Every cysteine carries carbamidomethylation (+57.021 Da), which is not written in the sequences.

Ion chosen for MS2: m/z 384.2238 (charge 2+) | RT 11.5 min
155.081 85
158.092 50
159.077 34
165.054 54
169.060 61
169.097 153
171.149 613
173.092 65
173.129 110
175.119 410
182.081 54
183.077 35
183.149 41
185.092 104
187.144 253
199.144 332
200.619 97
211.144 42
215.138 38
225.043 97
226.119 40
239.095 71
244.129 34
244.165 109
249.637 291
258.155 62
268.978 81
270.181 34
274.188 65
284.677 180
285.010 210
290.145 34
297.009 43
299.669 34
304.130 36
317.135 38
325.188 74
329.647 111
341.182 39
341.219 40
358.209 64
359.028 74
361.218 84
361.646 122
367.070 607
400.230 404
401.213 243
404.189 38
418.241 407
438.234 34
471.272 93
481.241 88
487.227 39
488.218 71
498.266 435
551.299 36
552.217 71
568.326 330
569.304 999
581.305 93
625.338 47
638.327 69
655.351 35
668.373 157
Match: VVAPPER (prob. 99%)
Modified residues: none
Formula: C34H58N10O10
Calculated monoisotopic mass: 766.4337 Da
Matched intensity: 42%
Precursor neutral mass: 766.433 Da
Fragment matches:
158.092 y1-NH3
169.097 internal-AP
171.149 a2
175.119 y1
199.144 b2
249.637 y4(2+)
270.181 b3
401.213 y3
481.241 y4-NH3
498.266 y4
569.304 y5
668.373 y6

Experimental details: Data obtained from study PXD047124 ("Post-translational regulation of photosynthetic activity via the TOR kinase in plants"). Organism of origin: Nicotiana benthamiana. Conditions of this sample: material: leaf; treatment: biotin labelling; time: 30 min; extract: streptavidin enrichment of biotinylated proteins. Protein digestion was performed with trypsin. Setup: Q Exactive, HCD.